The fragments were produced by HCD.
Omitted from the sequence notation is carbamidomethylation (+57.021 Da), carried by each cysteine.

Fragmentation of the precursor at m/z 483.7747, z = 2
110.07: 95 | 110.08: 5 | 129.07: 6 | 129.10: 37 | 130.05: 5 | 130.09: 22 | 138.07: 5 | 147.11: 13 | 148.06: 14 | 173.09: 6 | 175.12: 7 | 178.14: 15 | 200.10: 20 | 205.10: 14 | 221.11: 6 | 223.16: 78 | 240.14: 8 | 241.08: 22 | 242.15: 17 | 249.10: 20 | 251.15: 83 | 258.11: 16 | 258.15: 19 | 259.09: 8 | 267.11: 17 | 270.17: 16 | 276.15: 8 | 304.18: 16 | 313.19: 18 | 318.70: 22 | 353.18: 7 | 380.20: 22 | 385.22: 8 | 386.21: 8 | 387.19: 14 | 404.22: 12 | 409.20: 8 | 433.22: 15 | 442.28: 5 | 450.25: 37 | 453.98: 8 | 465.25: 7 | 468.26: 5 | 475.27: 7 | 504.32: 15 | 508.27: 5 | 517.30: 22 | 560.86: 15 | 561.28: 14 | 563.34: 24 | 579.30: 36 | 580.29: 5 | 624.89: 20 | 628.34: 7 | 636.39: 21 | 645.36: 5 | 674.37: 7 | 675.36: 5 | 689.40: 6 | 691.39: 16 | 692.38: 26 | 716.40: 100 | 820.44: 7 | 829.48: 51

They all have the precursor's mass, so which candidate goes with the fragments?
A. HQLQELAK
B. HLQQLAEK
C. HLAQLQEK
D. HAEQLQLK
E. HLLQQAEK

Answer: C (HLAQLQEK). Match counts for b and y ions: 3 for A, 7 for B, 12 for C, 4 for D and 7 for E.

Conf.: confident, 99%
Peak identities:
y1: 147.11
y2: 276.15
y3: 404.22
y4: 517.30
y5: 645.36
y6: 716.40
y7: 829.48
b2: 251.15
b4: 450.25
b5: 563.34
b6: 691.39
b7: 820.44
y1-H2O: 129.10
y1-NH3: 130.09
y2-H2O: 258.15
y3-H2O: 386.21
y3-NH3: 387.19
y5-NH3: 628.34
b3-H2O: 304.18
b4-NH3: 433.22
b6-NH3: 674.37
a2: 223.16
parent-NH3 2+: 475.27
internal AQ: 200.10
internal QL: 242.15
internal QE: 258.11
internal LAQ: 313.19
immonium H: 110.07